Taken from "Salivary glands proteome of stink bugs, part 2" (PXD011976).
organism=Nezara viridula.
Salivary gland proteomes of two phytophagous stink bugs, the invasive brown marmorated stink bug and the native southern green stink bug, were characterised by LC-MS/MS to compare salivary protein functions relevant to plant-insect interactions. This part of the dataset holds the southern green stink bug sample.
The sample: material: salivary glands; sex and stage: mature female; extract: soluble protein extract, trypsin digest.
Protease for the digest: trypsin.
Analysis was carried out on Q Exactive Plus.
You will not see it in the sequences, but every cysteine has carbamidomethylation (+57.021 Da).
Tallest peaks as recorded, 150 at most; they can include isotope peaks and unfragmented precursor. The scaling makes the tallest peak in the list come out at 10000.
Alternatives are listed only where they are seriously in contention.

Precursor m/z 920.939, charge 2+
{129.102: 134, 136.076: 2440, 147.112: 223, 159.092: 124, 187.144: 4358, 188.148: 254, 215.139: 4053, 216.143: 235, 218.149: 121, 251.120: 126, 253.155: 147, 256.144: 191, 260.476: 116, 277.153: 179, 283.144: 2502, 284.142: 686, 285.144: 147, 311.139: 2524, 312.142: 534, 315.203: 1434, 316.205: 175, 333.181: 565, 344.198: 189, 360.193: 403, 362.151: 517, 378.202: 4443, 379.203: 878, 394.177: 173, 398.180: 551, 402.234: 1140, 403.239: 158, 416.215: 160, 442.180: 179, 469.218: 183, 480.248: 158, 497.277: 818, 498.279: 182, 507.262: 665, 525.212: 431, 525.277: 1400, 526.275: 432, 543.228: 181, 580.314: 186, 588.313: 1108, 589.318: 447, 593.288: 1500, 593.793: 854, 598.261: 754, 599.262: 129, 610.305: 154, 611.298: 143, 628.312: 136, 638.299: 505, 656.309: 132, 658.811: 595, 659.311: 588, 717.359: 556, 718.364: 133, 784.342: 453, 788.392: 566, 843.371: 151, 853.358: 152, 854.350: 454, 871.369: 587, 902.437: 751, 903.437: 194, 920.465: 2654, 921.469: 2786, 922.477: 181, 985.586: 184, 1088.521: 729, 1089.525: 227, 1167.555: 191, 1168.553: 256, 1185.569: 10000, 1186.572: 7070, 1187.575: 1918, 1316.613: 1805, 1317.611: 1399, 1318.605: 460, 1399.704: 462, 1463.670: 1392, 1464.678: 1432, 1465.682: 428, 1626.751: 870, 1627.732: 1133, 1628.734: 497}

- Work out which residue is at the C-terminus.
  That is lysine (K).

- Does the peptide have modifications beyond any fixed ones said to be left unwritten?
  Negative.

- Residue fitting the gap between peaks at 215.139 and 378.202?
  Delta = 163.063; match: tyrosine (Y) (residue mass 163.063).

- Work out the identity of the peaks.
  y(1) +K	147.112
y(2) +A	218.149
y(3) +P	315.203
y(4) +S	402.234
y(5) +W	588.313
y(6) +E	717.359
y(7) +A	788.392
y(8) +N	902.437
y(9) +W	1088.521
y(10) +P	1185.569
y(10)²⁺	593.288
y(11) +M	1316.613
y(11)²⁺	658.811
y(12) +F	1463.670
y(13) +Y	1626.751
b(2) +TI	215.139
b(3) +Y	378.202
b(4) +F	525.277
b(5) +M	656.309
y(1)-H2O	129.102
y(10)-H2O	1167.555
y(10)-NH3	1168.553
b(3)-H2O	360.193
b(4)-H2O	507.262
b(5)-H2O	638.299
a(2)	187.144
a(4)	497.277
a(5)	628.312
int(PW-CO)	256.144
int(IY)	277.153
int(YF-CO)	283.144
int(PW)	284.142
int(YF)	311.139
int(PWN)	398.180
int(YFM)	442.180
int(PWNA)	469.218
int(PWNAE)	598.261
int(PWNAEW)	784.342
Imm-Y	136.076
Imm-W	159.092
a(2)+i	188.148
b(2)+i	216.143
int(PW)+i	285.144
int(YF)+i	312.142
y(3)+i	316.205
b(3)+i	379.203
y(4)+i	403.239
a(4)+i	498.279
y(5)+i	589.318
y(10)²⁺+i	593.793
int(PWNAE)+i	599.262
y(11)²⁺+i	659.311
y(6)+i	718.364
y(8)+i	903.437
y(9)+i	1089.525
y(10)+i	1186.572
y(10)+2i	1187.575
y(11)+i	1317.611
y(11)+2i	1318.605
y(12)+i	1464.678
y(12)+2i	1465.682

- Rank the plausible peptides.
  TIYFMPWNAEWSPAK
P(correct): 99%
Alternatives: none

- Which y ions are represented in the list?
  y1, y2, y3, y4, y5, y6, y7, y8, y9, y10, y11, y12 and y13.

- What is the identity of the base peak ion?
  The ion y(10) accounts for m/z 1185.569: the last 10 residues (PWNAEWSPAK), charge 1+.

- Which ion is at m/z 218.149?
  The ion at m/z 218.149 is y(2), corresponding to the last 2 residues (AK), charge 1+.